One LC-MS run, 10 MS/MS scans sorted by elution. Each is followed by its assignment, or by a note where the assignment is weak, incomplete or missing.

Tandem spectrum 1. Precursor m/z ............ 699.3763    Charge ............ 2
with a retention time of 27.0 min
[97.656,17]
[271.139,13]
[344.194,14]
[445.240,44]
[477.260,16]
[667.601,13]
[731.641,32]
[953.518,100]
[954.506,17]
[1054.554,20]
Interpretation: TK[GG]TPGPGAQSALR (prob. 60%)
Assigned peaks:
b(2) 344.194
b(3) 445.240
y(10)^2 477.260
y(10) 953.518
y(11) 1054.554

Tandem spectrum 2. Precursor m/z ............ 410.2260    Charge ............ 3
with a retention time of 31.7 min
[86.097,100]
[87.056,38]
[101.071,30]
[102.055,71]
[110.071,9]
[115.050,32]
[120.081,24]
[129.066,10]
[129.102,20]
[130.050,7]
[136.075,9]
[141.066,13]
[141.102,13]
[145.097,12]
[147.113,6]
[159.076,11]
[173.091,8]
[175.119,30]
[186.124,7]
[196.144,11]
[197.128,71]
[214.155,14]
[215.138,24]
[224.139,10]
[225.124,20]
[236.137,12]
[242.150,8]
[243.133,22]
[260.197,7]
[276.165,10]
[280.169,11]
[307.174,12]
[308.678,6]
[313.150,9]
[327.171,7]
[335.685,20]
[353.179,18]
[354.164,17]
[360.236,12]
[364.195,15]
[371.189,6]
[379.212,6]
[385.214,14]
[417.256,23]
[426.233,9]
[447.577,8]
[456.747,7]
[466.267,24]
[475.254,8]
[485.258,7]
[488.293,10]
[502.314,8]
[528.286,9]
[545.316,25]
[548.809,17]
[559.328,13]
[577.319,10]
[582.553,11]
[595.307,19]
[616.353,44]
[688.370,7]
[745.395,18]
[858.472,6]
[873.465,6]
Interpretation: QLELEAQK[GG]R (prob. 99%)
Mods: a diglycine remnant of ubiquitin on K8
Formula: C51H89N17O18
Theoretical neutral mass: 1227.6571 Da
Bond coverage: 7 of 8
Species: Mus musculus
Assigned peaks:
L/I immonium 86.097
a(1) 101.071
E immonium 102.055
y(1) 175.119
a(2) 214.155
int(LE-CO) 215.138
b(2)-H2O 224.139
b(2)-NH3 225.124
b(2) 242.150
int(LE) 243.133
y(4)^2 308.678
b(3)-H2O 353.179
b(3)-NH3 354.164
y(5)-H2O^2 364.195
b(3) 371.189
y(2) 417.256
b(4)-H2O 466.267
y(7)-H2O^2 485.258
y(3)-NH3 528.286
y(3) 545.316
b(5)-H2O 595.307
y(4) 616.353
y(5) 745.395
y(6) 858.472

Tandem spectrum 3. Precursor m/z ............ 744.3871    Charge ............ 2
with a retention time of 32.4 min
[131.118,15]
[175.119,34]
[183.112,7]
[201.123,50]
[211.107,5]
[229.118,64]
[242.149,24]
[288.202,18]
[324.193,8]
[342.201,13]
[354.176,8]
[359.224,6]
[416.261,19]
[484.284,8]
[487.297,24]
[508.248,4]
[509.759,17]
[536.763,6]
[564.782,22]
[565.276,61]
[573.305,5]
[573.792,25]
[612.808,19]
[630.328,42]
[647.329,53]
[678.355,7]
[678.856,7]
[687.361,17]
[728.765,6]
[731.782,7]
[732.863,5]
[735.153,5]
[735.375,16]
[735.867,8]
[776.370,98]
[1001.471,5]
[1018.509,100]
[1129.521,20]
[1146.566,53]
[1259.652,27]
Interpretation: EVIQK[GG]EC[Carbamidomethyl]AQIR (prob. 99%)
Mods: a diglycine remnant of ubiquitin on K5 and carbamidomethylation on C7
Formula: C61H106N20O21S
Theoretical neutral mass: 1486.7562 Da
Bond coverage: 9 of 10
Species: Mus musculus
Assigned peaks:
y(1) 175.119
a(2) 201.123
b(2)-H2O 211.107
b(2) 229.118
int(IQ) 242.149
y(2) 288.202
b(3)-H2O 324.193
b(3) 342.201
y(3) 416.261
int(IQK[GG]) 484.284
y(4) 487.297
y(7)^2 509.759
b(8)^2 536.763
y(8)-H2O^2 564.782
y(8)-NH3^2 565.276
y(8)^2 573.792
y(9)^2 630.328
y(5) 647.329
prec-H2O^2 735.375
prec-NH3^2 735.867
y(6) 776.370
b(7) 1001.471
y(7) 1018.509
y(8) 1146.566
y(9) 1259.652

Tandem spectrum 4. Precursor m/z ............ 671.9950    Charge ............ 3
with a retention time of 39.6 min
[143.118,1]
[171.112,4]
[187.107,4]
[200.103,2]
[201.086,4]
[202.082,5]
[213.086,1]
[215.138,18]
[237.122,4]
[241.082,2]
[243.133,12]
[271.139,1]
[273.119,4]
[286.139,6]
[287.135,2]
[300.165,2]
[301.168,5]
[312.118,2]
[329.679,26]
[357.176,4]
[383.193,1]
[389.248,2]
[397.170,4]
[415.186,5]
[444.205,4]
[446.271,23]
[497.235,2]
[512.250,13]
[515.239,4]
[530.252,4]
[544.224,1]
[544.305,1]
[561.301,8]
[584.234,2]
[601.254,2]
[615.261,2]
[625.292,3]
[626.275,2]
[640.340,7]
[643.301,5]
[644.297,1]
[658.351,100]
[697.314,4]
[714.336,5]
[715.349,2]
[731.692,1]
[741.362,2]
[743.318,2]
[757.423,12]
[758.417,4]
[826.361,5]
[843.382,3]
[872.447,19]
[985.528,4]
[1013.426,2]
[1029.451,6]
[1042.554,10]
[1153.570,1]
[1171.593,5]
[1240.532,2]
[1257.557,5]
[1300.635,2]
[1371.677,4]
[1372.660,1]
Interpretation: LENSAQAEEGLDVPDGK[GG]K (prob. 99%)
Mods: a diglycine remnant of ubiquitin on K17
Formula: C83H136N24O34
Theoretical neutral mass: 2012.9651 Da
Bond coverage: 15 of 17
Species: Mus musculus
Assigned peaks:
int(GL-CO) 143.118
int(GL) 171.112
int(AQ) 200.103
int(AE) 201.086
int(NS) 202.082
int(PD) 213.086
a(2) 215.138
b(2) 243.133
int(AQA) 271.139
int(NSA) 273.119
int(GLD) 286.139
int(SAQ) 287.135
int(GK[GG]) 300.165
y(5)^2 329.679
b(3) 357.176
y(2) 389.248
b(4) 444.205
y(3) 446.271
b(5)-H2O 497.235
b(5) 515.239
y(4) 561.301
b(6)-H2O 625.292
b(6)-NH3 626.275
y(5)-H2O 640.340
b(6) 643.301
y(5) 658.351
b(7)-NH3 697.314
b(7) 714.336
y(13)-H2O^2 741.362
y(6) 757.423
b(8)-NH3 826.361
b(8) 843.382
y(7) 872.447
y(8) 985.528
b(10) 1029.451
y(9) 1042.554
y(10)-H2O 1153.570
y(10) 1171.593
b(12)-NH3 1240.532
b(12) 1257.557
y(11) 1300.635
y(12) 1371.677

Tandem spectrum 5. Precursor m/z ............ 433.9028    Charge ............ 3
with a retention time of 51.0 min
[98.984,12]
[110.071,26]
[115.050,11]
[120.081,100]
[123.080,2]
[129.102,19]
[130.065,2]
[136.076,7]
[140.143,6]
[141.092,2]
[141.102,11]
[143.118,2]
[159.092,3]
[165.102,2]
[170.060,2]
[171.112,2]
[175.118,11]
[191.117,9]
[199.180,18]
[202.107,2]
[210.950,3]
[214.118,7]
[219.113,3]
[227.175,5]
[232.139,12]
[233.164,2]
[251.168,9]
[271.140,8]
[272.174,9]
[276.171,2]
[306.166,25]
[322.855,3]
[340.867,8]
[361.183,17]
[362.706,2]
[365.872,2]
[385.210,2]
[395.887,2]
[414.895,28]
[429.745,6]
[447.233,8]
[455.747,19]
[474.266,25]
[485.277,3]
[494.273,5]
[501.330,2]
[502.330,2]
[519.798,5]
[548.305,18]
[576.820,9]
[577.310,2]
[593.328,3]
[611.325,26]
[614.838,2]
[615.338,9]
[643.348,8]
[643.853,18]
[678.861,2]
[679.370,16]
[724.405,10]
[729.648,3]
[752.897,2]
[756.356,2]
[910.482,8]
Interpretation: FK[GG]WIHIEGR (prob. 99%)
Mods: a diglycine remnant of ubiquitin on K2
Formula: C61H90N18O14
Theoretical neutral mass: 1298.6884 Da
Bond coverage: 8 of 8
Species: Mus musculus
Assigned peaks:
H immonium 110.071
F immonium 120.081
W immonium 159.092
y(1) 175.118
y(2) 232.139
y(5)^2 306.166
y(3) 361.183
y(6)^2 362.706
y(7)-NH3^2 447.233
y(7)^2 455.747
y(4) 474.266
y(8)^2 576.820
y(5) 611.325
int(K[GG]WIH) 679.370
y(6) 724.405
y(7) 910.482

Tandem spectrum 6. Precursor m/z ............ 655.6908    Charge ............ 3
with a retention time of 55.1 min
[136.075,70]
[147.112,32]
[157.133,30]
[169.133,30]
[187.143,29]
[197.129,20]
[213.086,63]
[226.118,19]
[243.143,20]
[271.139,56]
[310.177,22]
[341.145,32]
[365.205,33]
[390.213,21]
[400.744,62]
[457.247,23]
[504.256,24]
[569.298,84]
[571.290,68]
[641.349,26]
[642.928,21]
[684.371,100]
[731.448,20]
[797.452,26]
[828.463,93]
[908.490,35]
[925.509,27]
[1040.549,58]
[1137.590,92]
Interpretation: FK[GG]NKPVPDQIINFYK (prob. 90%) / FKNK[GG]PVPDQIINFYK (prob. 10%)
The site of the modification is ambiguous.
Mods: a diglycine remnant of ubiquitin on K2
Formula: C93H141N23O24
Theoretical neutral mass: 1964.0520 Da
Bond coverage: 11 of 14
Species: Mus musculus
Assigned peaks (top candidate):
Y immonium 136.075
y(1) 147.112
int(PV-CO) 169.133
int(PV) 197.129
int(PD) 213.086
int(NK) 243.143
y(2) 310.177
int(PDQ) 341.145
b(5)^2 365.205
b(2) 390.213
y(3) 457.247
b(3) 504.256
y(9)^2 569.298
y(4) 571.290
b(10)^2 641.349
y(5) 684.371
y(6) 797.452
b(6) 828.463
b(7)-NH3 908.490
b(8) 1040.549
y(9) 1137.590

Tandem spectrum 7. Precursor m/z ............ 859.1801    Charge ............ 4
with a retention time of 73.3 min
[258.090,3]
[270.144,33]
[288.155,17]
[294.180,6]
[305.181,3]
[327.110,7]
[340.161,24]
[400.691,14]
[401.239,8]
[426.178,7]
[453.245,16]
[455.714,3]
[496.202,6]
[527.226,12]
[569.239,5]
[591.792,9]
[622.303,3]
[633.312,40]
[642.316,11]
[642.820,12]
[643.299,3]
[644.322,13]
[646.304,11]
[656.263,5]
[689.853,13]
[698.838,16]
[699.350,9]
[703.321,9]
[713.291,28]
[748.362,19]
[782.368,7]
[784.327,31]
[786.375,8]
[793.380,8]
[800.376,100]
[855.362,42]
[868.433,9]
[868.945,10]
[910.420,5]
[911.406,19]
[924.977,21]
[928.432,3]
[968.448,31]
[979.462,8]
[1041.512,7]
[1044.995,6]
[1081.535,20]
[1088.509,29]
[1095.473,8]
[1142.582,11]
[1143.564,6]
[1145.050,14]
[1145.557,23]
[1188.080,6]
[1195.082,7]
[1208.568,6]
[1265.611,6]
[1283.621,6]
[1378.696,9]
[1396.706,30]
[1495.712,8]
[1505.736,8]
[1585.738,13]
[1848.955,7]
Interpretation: LGQHAHPFFFTIPQNLPC[Carbamidomethyl]SVTLQPGPEDTGK (prob. 90%)
Mods: carbamidomethylation on C18
Formula: C156H233N41O45S
Theoretical neutral mass: 3432.6925 Da
Bond coverage: 12 of 30
Species: Mus musculus
Assigned peaks:
int(PC[Carbamidomethyl]) 258.090
y(3)-NH3 288.155
y(3) 305.181
int(PQN) 340.161
y(8)^2 400.691
int(SVTL) 401.239
int(IPQN) 453.245
y(9)-H2O^2 455.714
int(PGPED) 496.202
b(10)^2 591.792
b(11)-H2O^2 633.312
b(11)^2 642.316
b(11)^2 isotope 642.820
b(6) 644.322
y(6) 646.304
b(12)-H2O^2 689.853
y(7) 703.321
y(8)-H2O 782.368
y(15)^2 793.380
y(8) 800.376
b(15)^2 868.433
y(9)-H2O 910.420
y(9)-NH3 911.406
b(16)^2 924.977
y(9) 928.432
y(10) 1041.512
b(18)-NH3^2 1044.995
b(19)-NH3^2 1088.509
b(21)-H2O^2 1188.080
b(11)-H2O 1265.611
b(11) 1283.621
b(12)-H2O 1378.696
b(12) 1396.706
y(15) 1585.738
b(16) 1848.955

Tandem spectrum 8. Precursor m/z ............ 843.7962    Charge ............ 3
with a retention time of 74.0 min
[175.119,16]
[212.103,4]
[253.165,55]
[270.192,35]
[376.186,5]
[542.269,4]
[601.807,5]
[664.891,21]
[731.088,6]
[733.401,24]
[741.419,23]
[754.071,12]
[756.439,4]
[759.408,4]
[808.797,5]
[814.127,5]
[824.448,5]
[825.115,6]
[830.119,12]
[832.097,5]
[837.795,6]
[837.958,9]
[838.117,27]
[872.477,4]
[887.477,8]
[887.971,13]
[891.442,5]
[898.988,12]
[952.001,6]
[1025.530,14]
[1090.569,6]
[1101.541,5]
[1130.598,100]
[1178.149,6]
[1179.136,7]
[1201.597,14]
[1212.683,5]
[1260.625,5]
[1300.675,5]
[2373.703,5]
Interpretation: LRPLFEVC[Carbamidomethyl]GEVVQIRPIFSNR (prob. 90%)
Mods: carbamidomethylation on C8
Formula: C114H185N33O30S
Theoretical neutral mass: 2528.3686 Da
Bond coverage: 8 of 20
Species: Mus musculus
Assigned peaks:
y(1) 175.119
b(2)-NH3 253.165
b(2) 270.192
int(FEV) 376.186
y(11)^2 664.891
y(6) 733.401
y(19)^3 754.071
b(6) 756.439
prec-H2O^3 837.795
prec-NH3^3 838.117
y(7)-NH3 872.477
y(15)^2 887.477
y(15)^2 isotope 887.971
b(15)^2 898.988
y(16)^2 952.001
y(17)^2 1025.530
y(19)^2 1130.598
b(20)^2 1178.149
b(10) 1201.597
y(10)-NH3 1212.683
b(11) 1300.675

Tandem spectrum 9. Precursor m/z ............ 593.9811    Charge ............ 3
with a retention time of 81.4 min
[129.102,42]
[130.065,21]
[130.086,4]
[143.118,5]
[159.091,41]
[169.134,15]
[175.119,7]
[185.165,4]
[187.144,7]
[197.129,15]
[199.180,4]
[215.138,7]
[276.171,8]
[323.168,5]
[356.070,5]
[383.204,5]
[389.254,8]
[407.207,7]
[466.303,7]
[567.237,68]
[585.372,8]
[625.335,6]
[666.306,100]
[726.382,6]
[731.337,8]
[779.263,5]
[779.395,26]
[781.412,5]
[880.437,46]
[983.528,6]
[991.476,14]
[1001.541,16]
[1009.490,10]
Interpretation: FKLPVWETIVC[Carbamidomethyl]TMR (prob. 99%)
Mods: carbamidomethylation on C11
Formula: C82H130N20O20S2
Theoretical neutral mass: 1778.9212 Da
Bond coverage: 9 of 13
Species: Mus musculus
Assigned peaks:
W immonium 159.091
int(PV-CO) 169.134
y(1) 175.119
int(TI-CO) 187.144
int(PV) 197.129
int(TI) 215.138
b(2) 276.171
b(3) 389.254
y(3) 407.207
y(4) 567.237
b(5) 585.372
y(5) 666.306
int(PVWETI) 726.382
y(6) 779.395
y(7) 880.437
b(8)-H2O 983.528
y(8)-H2O 991.476
b(8) 1001.541

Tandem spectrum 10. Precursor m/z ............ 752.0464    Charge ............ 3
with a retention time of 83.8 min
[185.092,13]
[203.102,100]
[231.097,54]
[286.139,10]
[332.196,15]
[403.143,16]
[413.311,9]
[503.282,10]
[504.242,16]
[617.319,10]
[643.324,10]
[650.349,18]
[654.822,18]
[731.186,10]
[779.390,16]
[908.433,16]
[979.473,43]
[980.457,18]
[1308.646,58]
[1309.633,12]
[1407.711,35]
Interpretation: TEGDIFAIVSK[GG]AEEFDQIK (prob. 99%)
Mods: a diglycine remnant of ubiquitin on K11
Formula: C100H156N24O35
Theoretical neutral mass: 2253.1165 Da
Bond coverage: 9 of 18
Species: Mus musculus
Assigned peaks:
a(2) 203.102
b(2) 231.097
int(GDI) 286.139
int(IFA) 332.196
b(4) 403.143
y(4) 503.282
int(FDQI) 504.242
y(5) 650.349
y(10)^2 654.822
y(6) 779.390
y(7) 908.433
y(8) 979.473
y(10) 1308.646
y(11) 1407.711

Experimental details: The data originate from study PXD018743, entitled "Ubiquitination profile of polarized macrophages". Sample species: Mus musculus. The study profiles protein ubiquitination in mouse macrophages polarized by different stimuli. Macrophages treated with PBS (control), LPS (pro-inflammatory) or IL-4 (alternative stimulation) were subjected to ubiquitin-remnant (K-ε-GG) peptide enrichment and label-free LC-MS/MS, one run per condition. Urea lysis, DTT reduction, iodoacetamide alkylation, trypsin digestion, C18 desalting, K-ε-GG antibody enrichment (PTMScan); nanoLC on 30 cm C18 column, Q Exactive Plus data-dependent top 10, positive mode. Recorded for this sample: material: macrophages; treatment: interleukin-4; extract: K-ε-GG ubiquitin remnant peptide enrichment. The enzyme used for digestion was trypsin. The peptide ions were fragmented by HCD.